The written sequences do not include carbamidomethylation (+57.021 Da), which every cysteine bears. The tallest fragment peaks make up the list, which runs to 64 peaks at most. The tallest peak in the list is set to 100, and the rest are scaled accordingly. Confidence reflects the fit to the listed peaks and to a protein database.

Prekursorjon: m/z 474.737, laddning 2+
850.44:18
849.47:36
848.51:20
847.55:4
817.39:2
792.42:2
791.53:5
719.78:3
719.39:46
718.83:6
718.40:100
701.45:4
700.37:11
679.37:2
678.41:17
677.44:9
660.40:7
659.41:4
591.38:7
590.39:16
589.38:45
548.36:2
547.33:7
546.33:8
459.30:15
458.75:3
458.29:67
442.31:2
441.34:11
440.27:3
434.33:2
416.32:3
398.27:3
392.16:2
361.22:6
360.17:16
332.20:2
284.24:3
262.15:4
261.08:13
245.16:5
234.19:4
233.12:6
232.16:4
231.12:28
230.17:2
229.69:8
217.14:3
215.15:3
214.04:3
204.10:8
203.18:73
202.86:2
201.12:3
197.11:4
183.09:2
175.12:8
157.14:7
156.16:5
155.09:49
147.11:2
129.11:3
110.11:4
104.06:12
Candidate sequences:
1) VMEMPVSR | 0.99
Elemental formula: C39H69N11O12S2
Calculated monoisotopic mass: 947.4569 Da
Bonds covered: 7 of 7
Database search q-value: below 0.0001
Order not shown by the fragments: none
Annotated peaks: 104.06 = imm(M) | 157.14 = y1-18 | 175.12 = y1 | 203.18 = a2 | 229.69 = y4^2 | 231.12 = b2 | 245.16 = y2-17 | 262.15 = y2 | 332.20 = a3 | 360.17 = b3 | 361.22 = y3 | 440.27 = y4-18 | 441.34 = y4-17 | 442.31 = y4-17+i | 458.29 = y4 | 589.38 = y5 | 590.39 = y5+i | 700.37 = y6-18 | 701.45 = y6-18+i | 718.40 = y6 | 849.47 = y7 | 850.44 = y7+i

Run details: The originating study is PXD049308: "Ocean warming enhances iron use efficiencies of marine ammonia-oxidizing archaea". Taxonomy: Nitrosopumilus maritimus SCM1. Sample conditions: strain: SCM1; material: whole cells; medium: trace metal clean medium with 1 mM ammonia. The proteins had been digested by trypsin. Measured on Orbitrap Fusion. Fragment masses are of low resolution, good to about 0.5 m/z.